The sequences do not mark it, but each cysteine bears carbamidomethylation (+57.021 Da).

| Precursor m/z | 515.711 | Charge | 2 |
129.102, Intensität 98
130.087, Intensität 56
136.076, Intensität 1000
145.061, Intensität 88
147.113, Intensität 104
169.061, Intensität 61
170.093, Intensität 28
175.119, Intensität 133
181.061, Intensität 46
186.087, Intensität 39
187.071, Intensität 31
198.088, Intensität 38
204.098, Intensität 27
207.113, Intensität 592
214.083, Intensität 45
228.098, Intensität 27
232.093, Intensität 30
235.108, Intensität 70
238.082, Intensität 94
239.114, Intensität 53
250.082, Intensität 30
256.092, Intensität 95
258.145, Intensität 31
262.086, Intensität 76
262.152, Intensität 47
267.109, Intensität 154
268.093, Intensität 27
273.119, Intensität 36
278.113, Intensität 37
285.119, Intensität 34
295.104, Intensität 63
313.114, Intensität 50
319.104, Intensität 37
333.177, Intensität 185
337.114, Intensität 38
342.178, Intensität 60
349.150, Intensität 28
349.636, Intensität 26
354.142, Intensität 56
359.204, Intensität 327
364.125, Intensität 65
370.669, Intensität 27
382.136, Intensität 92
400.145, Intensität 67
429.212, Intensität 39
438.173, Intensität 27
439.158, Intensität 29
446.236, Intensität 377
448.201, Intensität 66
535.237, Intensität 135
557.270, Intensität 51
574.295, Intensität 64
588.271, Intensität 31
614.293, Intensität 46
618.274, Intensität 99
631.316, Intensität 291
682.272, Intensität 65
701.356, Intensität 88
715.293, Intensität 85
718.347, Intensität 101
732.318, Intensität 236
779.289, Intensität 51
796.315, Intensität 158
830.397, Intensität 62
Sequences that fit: {"AYNM[+15.9949]SN[+0.9840]GEK": "almost certain"}
Modifications: oxidation on M4 and deamidation on N6 | Formula: C41H63N11O18S | Theoretical neutral mass: 1029.4073 Da | Explained intensity: 46% | Cleavages seen: 6 of 8 | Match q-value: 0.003 | Order not shown by the fragments: A1-Y2, G7-E8
Fragment annotation:
  129.102 y1-H2O
  130.087 y1-NH3
  136.076 Imm-Y
  147.113 y1
  207.113 a2
  235.108 b2
  258.145 y2-H2O
  333.177 y3
  349.150 b3
  448.201 y4
  535.237 y5
  618.274 y6-CH4SO
  682.272 y6
  732.318 y7-CH4SO
  779.289 y7-NH3
  796.315 y7

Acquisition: Proteins were proteolysed with trypsin. The peptide ions were fragmented by HCD; the mass spectrometer was Q Exactive HF.